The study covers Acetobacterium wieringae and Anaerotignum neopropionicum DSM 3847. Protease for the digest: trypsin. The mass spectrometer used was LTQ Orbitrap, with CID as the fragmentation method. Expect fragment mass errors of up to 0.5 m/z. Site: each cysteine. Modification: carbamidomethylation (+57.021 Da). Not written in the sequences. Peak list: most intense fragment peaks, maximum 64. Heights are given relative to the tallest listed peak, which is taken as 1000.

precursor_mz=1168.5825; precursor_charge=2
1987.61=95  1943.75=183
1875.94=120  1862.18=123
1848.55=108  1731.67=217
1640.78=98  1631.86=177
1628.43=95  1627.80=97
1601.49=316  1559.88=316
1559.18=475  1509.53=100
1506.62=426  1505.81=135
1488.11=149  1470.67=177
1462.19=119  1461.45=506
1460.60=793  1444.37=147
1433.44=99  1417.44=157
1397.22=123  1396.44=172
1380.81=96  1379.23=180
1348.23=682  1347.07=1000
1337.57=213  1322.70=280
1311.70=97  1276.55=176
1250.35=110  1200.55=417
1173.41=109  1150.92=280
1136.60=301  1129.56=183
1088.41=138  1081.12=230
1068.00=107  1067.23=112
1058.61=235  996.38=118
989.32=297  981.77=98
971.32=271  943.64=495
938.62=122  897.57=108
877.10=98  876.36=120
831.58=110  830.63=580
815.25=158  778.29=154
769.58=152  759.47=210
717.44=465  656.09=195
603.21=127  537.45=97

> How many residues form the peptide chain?
Number of residues: 22.

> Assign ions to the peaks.
603.21: y5, 717.44: y6 +N, 830.63: y7 +L, 943.64: y8 +L, 1129.56: y10 +DA, 1200.55: y11 +A, 1460.60: y13 +IM[Oxidation], 1559.88: y14 +V, 1731.67: y16 +TA, 876.36: b9, 989.32: b10 +I, 1136.60: b11 +M[Oxidation], 1322.70: b13 +AD, 1506.62: b15 +AL, 759.47: b8-H2O, 971.32: b10-H2O, 831.58: y7 isotope, 1461.45: y13 isotope

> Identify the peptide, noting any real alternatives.
MASADETAVIM[Oxidation]ADALLNDLDLK
Posterior probability: 90%
Could also be: -

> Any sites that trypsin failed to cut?
Missed cleavages: none.

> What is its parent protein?
Dihydroxyacetone kinase subunit DhaK (FXB42_14125, A0A5D0WIP3, Acetobacterium wieringae), residues 230 to 251 (shared; other genes: 1).